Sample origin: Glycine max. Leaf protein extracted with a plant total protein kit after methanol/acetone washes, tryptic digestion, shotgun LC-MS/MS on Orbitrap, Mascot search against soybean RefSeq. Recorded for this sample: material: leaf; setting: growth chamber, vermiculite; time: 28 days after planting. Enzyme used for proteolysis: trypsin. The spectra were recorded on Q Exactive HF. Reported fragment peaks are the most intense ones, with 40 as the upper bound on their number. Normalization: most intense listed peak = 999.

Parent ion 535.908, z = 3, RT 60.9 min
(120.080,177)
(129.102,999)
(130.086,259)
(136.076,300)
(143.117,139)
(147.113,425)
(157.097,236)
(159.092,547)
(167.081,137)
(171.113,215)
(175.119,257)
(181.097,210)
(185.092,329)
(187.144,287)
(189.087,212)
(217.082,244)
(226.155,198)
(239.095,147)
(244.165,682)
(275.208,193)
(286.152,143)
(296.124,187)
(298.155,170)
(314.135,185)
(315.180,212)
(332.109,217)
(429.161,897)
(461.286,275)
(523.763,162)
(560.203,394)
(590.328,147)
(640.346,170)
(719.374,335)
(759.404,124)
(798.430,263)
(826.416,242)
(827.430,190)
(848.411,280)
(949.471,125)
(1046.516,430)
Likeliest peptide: MPSEDPTEEEWKK (very strong)
Intensity explained: 53%
Bond coverage: 8 of 12
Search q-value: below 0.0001
Order taken from the database: M1-D5
Peak labels: 129.102 -> y1-H2O; 130.086 -> y1-NH3; 147.113 -> y1; 159.092 -> immonium W; 275.208 -> y2; 296.124 -> int. PSE-H2O; 314.135 -> int. PSE; 332.109 -> int. SED; 429.161 -> int. PSED; 461.286 -> y3; 523.763 -> y8++; 560.203 -> b5; 590.328 -> y4; 719.374 -> y5; 848.411 -> y6; 949.471 -> y7; 1046.516 -> y8